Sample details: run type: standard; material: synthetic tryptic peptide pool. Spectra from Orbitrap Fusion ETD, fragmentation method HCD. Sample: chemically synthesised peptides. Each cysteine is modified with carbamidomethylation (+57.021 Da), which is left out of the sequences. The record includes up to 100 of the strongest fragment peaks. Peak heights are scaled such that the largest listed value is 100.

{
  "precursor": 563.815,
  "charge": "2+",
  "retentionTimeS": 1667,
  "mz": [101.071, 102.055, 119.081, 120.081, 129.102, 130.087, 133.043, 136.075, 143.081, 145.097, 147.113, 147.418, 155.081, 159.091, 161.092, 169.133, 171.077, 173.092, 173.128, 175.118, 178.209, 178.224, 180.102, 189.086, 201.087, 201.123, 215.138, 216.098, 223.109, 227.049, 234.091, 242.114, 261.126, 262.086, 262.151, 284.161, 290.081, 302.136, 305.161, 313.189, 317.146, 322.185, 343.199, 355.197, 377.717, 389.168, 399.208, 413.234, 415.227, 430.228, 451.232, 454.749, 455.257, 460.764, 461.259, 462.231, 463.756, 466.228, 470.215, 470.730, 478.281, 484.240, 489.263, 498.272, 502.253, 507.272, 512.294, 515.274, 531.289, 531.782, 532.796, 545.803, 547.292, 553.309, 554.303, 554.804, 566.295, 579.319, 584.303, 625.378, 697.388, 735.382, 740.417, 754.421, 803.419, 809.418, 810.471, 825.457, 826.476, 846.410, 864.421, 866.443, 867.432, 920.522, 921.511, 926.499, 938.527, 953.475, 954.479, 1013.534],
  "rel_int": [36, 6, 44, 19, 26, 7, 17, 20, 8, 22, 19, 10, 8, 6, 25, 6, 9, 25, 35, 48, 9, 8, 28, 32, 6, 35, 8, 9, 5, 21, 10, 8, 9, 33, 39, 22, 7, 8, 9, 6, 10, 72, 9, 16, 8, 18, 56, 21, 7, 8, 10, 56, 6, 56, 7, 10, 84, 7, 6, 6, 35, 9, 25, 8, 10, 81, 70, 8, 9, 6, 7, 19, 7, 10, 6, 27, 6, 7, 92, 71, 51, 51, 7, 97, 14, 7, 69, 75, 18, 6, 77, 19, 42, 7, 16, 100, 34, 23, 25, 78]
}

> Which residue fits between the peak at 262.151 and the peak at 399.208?
gap=137.057; residue=histidine (H); residue mass=137.059

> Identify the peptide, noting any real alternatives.
ISTAEILHSR
ID confidence: 0.99

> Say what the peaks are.
102.055 imm(E), 145.097 TA-CO internal, 155.081 TA-H2O internal, 161.092 ST-CO internal, 171.077 ST-H2O internal, 173.092 TA internal, 173.128 a2, 175.118 y1, 189.086 ST internal, 201.087 AE internal, 201.123 b2, 262.151 y2, 284.161 b3-H2O, 302.136 TAE internal, 313.189 y5++, 355.197 b4-H2O, 377.717 y6++, 389.168 STAE internal, 399.208 y3, 413.234 y7++, 454.749 y8-H2O++, 455.257 y8-H2O++ isotope, 463.756 y8++, 484.240 b5-H2O, 498.272 y9-H2O++, 502.253 b5, 507.272 y9++, 512.294 y4, 554.804 precursor-H2O++, 625.378 y5, 754.421 y6, 825.457 y7, 926.499 y8, 1013.534 y9

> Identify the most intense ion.
It is y8 at m/z 926.499: the last 8 residues (TAEILHSR), charge 1+.

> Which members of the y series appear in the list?
y1, y2, y3, y4, y5, y6, y7, y8 and y9.

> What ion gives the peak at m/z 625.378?
The peak at m/z 625.378 is the ion y5, which here means the last 5 residues (ILHSR), charge 1+.